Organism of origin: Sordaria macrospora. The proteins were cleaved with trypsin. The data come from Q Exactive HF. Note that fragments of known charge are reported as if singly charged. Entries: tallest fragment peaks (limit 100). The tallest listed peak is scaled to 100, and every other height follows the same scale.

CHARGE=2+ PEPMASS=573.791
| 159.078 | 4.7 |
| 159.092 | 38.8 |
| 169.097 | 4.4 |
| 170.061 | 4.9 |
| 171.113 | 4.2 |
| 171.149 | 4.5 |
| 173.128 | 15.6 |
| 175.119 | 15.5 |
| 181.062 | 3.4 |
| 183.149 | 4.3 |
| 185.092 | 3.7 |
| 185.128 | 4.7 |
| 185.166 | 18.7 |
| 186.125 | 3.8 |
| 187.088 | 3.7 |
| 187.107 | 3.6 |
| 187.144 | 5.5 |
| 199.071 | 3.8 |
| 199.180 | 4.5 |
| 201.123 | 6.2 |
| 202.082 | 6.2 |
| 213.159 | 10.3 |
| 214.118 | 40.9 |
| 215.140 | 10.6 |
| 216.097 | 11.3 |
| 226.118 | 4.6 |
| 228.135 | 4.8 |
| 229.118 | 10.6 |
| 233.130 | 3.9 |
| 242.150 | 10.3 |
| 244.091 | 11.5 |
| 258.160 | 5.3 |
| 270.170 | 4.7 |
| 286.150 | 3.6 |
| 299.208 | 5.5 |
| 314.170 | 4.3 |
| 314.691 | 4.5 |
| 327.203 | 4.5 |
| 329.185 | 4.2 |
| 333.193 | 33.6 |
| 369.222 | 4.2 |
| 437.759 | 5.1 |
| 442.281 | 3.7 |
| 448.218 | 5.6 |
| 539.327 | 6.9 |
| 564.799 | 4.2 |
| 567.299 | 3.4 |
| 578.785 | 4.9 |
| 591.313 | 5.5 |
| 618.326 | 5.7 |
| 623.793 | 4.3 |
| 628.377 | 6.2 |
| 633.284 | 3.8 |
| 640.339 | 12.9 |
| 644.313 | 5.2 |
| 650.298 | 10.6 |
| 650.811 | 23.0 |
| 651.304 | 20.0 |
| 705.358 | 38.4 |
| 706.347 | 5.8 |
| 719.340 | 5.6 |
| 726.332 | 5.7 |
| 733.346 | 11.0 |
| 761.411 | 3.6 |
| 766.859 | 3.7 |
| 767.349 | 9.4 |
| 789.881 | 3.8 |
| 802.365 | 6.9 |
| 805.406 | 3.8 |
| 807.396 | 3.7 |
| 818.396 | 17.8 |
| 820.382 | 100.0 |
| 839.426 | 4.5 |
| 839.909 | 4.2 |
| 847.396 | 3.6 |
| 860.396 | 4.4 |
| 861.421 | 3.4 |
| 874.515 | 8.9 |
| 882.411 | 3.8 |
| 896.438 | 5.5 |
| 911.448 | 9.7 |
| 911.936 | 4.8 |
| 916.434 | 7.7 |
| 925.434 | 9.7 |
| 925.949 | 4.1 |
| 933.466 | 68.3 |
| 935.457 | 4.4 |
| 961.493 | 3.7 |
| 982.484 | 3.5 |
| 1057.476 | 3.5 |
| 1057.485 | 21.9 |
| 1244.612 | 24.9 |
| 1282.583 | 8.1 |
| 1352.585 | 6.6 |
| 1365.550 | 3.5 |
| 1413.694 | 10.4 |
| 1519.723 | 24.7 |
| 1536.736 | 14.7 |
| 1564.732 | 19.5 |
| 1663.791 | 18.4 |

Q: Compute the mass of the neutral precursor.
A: 1145.567 Da, the result of (m/z minus 1.00728) times 2.

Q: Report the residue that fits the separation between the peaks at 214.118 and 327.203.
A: The residue mass of leucine or isoleucine (L/I) is 113.084, which matches the gap of 113.085.

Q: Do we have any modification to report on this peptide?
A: No, none to report.

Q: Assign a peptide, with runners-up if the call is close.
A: GGVIDSGIDWK
Estimated probability: 0.99
Also possible: none in contention

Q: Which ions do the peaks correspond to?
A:
W immonium: 159.092
a3+: 186.125
b3+: 214.118
a4+: 299.208
b4+: 327.203
y2+: 333.193
y3+: 448.218
y5+: 618.326
y6+: 705.358
y7-H2O+: 802.365
y7+: 820.382
y8-NH3+: 916.434
y8+: 933.466